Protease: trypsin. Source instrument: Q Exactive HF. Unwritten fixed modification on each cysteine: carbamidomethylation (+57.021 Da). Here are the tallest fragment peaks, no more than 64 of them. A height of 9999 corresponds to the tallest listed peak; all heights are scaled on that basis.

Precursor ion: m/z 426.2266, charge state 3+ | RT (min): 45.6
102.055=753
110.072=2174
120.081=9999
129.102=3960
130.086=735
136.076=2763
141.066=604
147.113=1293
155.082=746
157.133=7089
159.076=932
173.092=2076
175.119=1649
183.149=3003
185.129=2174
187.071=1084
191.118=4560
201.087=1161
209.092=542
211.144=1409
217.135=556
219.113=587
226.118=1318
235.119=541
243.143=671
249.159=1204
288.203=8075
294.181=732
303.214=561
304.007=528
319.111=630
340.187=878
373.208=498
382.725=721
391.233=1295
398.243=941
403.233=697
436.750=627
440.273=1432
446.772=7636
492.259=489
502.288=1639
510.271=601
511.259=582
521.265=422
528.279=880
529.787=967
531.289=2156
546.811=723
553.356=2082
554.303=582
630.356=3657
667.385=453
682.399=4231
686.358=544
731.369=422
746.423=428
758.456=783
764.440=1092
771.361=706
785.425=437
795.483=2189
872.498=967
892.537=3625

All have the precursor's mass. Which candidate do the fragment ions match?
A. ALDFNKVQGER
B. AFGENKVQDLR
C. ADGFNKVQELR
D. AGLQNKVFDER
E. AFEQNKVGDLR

B, namely AFGENKVQDLR. b and y ion matches: 2 for A, 10 for B, 3 for C, 1 for D and 5 for E.

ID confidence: near certain
Explained peaks:
y(1): 175.119
y(2): 288.203
y(3): 403.233
y(4): 531.289
y(5): 630.356
y(6): 758.456
y(7): 872.498
y(7) 2+: 436.750
y(9) 2+: 529.787
b(2): 219.113
y(8)-H2O 2+: 492.259
y(9)-NH3 2+: 521.265
a(2): 191.118
imm(E): 102.055
imm(F): 120.081